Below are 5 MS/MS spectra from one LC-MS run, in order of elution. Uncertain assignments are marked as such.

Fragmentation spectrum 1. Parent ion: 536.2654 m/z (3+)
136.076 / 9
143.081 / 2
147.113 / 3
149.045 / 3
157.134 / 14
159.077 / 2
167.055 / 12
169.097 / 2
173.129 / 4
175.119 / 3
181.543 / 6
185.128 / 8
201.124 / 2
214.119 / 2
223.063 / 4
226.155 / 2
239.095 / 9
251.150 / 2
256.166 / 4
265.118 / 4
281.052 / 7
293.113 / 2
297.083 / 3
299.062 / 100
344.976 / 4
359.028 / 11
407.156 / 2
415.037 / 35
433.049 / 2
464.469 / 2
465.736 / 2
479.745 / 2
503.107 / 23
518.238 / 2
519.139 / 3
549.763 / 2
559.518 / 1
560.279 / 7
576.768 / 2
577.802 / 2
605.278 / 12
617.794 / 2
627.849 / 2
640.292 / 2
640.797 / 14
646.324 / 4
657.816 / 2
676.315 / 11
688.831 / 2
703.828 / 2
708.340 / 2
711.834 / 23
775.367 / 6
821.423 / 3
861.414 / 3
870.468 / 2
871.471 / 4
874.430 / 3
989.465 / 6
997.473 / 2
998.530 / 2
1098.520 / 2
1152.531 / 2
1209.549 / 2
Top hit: ALAAAGYDVEKNNS[Formyl]R
Certainty: 0.85
Next best: anything else, probability 0.15
Explained peaks: 711.83 (y(13) 2+), 157.13 (a(2)), 640.80 (y(11) 2+), 605.28 (y(10) 2+), 676.32 (y(12) 2+), 136.08 (Y immonium), 185.13 (b(2)), 989.47 (y(8)), 775.37 (y(6)), 646.32 (y(5)), 256.17 (b(3)), 874.43 (y(7)), 175.12 (y(1)), 1209.55 (y(10)), 576.77 (y(9) 2+), 407.16 (internal AGYD), 214.12 (internal AAA), 1152.53 (y(9))

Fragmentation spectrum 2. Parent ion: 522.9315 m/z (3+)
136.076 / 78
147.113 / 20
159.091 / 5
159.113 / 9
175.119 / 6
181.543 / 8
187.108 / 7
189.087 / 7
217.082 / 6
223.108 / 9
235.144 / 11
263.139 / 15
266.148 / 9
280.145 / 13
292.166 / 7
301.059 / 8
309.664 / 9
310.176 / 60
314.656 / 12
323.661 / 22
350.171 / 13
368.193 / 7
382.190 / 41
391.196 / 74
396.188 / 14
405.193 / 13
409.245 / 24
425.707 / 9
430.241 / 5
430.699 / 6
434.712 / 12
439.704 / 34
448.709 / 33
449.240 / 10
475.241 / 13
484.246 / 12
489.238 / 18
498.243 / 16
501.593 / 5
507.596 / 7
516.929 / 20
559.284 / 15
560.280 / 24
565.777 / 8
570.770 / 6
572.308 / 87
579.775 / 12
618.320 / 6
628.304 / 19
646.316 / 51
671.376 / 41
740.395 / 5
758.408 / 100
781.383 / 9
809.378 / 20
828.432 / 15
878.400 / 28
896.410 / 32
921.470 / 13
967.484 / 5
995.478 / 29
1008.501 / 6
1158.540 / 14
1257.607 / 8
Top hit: SRK[Carboxymethyl]ESYSVYVYK
Certainty: 0.70
Next best: anything else, probability 0.30
Explained peaks: 758.41 (y(6)), 572.31 (y(4)), 136.08 (Y immonium), 310.18 (y(2)), 646.32 (b(5)), 671.38 (y(5)), 439.70 (b(7)-H2O 2+), 448.71 (b(7) 2+), 896.41 (b(7)), 995.48 (b(8)), 878.40 (b(7)-H2O), 409.25 (y(3)), 323.66 (b(5) 2+), 147.11 (y(1)), 809.38 (b(6)), 516.93 (parent-H2O 3+), 628.30 (b(5)-H2O), 489.24 (b(8)-H2O 2+), 498.24 (b(8) 2+), 559.28 (b(4)), 263.14 (internal VY), 1158.54 (b(9)), 396.19 (b(6)-H2O 2+), 280.15 (b(4) 2+), 921.47 (y(7)), 350.17 (internal YSV), 405.19 (b(6) 2+), 579.78 (b(9) 2+), 314.66 (b(5)-H2O 2+), 235.14 (internal VY-CO), 449.24 (internal SVYV), 159.11 (internal SV-CO), 781.38 (a(6)), 1257.61 (b(10)), 189.09 (internal ES-CO), 292.17 (y(2)-H2O), 187.11 (internal SV), 618.32 (a(5)), 217.08 (internal ES), 1008.50 (y(8)), 570.77 (b(9)-H2O 2+), 740.40 (y(6)-H2O), 430.24 (b(3)), 967.48 (a(8))

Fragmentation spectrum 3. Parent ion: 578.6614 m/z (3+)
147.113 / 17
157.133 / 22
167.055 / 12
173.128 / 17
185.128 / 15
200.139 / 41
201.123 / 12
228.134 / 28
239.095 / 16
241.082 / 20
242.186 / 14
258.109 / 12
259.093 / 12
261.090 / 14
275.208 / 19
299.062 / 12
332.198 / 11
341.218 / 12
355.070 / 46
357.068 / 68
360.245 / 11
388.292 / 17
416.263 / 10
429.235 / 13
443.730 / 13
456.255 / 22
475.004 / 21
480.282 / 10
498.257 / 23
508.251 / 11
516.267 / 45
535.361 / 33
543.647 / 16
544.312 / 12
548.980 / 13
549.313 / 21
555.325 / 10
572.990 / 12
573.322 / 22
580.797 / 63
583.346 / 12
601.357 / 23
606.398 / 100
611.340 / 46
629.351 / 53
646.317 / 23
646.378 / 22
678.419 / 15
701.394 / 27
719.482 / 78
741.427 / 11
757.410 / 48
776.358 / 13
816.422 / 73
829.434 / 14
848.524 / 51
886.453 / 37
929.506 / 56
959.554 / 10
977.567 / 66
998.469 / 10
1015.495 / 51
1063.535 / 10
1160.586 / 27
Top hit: no reliable match

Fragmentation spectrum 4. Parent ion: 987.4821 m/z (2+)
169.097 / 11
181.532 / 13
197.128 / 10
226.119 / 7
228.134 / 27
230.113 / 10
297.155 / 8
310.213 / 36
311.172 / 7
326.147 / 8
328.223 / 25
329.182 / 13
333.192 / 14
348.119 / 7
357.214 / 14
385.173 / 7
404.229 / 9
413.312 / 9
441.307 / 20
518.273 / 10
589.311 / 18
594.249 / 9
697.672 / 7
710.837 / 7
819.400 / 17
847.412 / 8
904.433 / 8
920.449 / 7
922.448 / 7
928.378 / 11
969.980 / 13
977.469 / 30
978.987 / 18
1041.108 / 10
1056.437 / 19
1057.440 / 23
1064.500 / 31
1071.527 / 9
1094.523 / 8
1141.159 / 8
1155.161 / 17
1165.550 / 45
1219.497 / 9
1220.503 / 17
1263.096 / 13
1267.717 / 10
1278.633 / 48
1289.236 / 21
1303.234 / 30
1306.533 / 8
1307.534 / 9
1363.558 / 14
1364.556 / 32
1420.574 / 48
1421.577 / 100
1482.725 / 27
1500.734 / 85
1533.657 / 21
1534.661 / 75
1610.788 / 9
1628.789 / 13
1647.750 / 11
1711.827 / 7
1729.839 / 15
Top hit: ITLIIGGSYGAGNYGMC[Propionamide]GR
Certainty: 0.70
Next best: anything else, probability 0.30
Explained peaks: 1420.57 (y(14)), 310.21 (b(3)-H2O), 228.13 (internal IGG), 328.22 (b(3)), 1057.44 (y(10) isotope), 1533.66 (y(15)), 441.31 (b(4)), 1056.44 (y(10)), 1363.56 (y(13)), 928.38 (y(8)), 197.13 (b(2)-H2O), 594.25 (y(5)), 413.31 (a(4)), 1219.50 (y(11)), 1307.53 (y(12) isotope), 1306.53 (y(12))

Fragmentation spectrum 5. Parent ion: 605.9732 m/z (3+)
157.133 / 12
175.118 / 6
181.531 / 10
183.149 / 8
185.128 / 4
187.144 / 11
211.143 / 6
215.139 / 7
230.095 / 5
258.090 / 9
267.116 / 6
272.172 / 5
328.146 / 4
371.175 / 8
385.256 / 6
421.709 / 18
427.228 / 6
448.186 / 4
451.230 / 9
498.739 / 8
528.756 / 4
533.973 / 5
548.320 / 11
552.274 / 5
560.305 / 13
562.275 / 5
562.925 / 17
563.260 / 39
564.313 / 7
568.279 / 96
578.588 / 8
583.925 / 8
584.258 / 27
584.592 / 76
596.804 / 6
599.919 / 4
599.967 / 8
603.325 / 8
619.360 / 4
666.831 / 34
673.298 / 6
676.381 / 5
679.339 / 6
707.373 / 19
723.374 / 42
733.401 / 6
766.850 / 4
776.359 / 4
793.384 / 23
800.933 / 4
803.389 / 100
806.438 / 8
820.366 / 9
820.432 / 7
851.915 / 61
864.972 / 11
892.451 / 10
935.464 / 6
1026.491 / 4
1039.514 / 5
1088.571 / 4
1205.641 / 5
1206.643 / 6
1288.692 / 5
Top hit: LPC[Carbamidomethyl]IYLVDSGGAYLPR with a sodium ion in place of a proton (+21.982 Da) (unlocalised)
Certainty: 0.90
Explained peaks: 803.39 (y(14) 2+), 568.28 (y(15) 3+), 851.92 (y(15) 2+), 723.37 (y(13) 2+), 666.83 (y(12) 2+), 548.32 (y(4)), 371.18 (b(3)), 599.97 (parent-H2O 3+), 183.15 (a(2)), 820.43 (y(8)), 385.26 (y(3)), 175.12 (y(1)), 733.40 (y(7)), 211.14 (b(2)), 272.17 (y(2)), 676.38 (y(6)), 528.76 (y(10) 2+), 619.36 (y(5))

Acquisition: Taxonomy: Homo sapiens. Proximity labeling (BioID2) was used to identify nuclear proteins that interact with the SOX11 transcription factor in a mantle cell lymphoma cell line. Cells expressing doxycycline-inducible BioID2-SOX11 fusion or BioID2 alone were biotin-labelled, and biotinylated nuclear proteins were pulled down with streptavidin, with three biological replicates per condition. The sample: strain: JVM2; material: nuclear protein extract; genotype: BioID2 only (control); treatment: doxycycline 0.1 ug/mL and biotin 50 uM; time: 24 h; extract: streptavidin pull-down of biotinylated proteins. Protein cleavage by trypsin. Spectra from Orbitrap Fusion Lumos, fragmentation method HCD.